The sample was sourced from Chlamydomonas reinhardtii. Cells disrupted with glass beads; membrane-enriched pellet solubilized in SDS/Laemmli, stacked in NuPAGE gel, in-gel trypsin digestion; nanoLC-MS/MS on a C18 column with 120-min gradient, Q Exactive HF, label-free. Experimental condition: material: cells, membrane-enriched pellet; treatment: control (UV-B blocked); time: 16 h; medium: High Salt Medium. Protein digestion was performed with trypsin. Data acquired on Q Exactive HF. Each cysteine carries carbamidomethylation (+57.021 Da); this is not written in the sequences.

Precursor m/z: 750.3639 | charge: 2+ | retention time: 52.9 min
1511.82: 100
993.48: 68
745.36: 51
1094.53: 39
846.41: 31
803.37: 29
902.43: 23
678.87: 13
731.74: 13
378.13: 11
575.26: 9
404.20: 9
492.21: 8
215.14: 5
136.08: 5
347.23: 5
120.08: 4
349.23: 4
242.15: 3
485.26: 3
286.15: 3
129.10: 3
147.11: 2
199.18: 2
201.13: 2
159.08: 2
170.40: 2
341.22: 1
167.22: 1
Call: ELYTFTPELCAR (prob. 90%)
Monoisotopic mass: 1498.7126 Da | Precursor mass error: +0.4 ppm | Intensity explained: 45% | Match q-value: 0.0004 | Protein match: Pherophorin domain-containing protein (CHLRE_05g238687v5, A0A2K3DT09) | Species: Chlamydomonas reinhardtii
Peaks accounted for: immonium F (120.08), immonium Y (136.08), a2 (215.14), y6 (745.36), y7 (846.41), y8 (993.48), b9 (1094.53)